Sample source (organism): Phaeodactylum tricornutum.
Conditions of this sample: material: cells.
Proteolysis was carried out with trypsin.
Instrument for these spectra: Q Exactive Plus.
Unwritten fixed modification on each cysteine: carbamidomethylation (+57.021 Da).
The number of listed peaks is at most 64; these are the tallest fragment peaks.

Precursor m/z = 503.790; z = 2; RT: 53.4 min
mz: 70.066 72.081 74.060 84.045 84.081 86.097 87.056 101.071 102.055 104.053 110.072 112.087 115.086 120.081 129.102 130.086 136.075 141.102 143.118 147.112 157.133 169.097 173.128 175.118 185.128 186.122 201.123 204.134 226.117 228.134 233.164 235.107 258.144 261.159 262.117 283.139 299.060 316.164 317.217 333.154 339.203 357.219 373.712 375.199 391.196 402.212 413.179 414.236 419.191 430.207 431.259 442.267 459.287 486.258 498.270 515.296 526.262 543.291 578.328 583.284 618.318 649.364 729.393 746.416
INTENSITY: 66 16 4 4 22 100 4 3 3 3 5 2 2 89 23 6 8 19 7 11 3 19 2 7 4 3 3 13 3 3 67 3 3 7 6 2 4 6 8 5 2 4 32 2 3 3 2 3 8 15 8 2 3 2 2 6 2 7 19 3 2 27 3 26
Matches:
1. FIPAFNLGK, 0.99
Modified residues: none | Molecular formula: C50H75N11O11 | Calculated mass: 1005.5648 Da | Explained intensity: 82% | Bond coverage: 7 of 8 | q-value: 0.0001 | Protein: ABC transporter domain-containing protein (PTTT1_LOCUS16744, A0A8J9X2W3) | Position in protein: 286-294 | Residues the ladder does not order: F1-I2
Peak labels: 70.066: P immonium | 84.081: K-NH3 immonium | 86.097: L/I immonium | 87.056: N immonium | 120.081: F immonium | 129.102: y1-H2O | 130.086: y1-NH3 | 141.102: int. PA-CO | 147.112: y1 | 169.097: int. PA | 186.122: y2-H2O | 204.134: y2 | 228.134: int. NL | 233.164: a2 | 261.159: b2 | 262.117: int. FN | 316.164: int. PAF | 317.217: y3 | 333.154: int. AFN | 373.712: y7^2+ | 375.199: int. FNL | 414.236: y4-NH3 | 430.207: int. PAFN | 431.259: y4 | 543.291: int. PAFNL | 578.328: y5 | 649.364: y6 | 729.393: y7-NH3 | 746.416: y7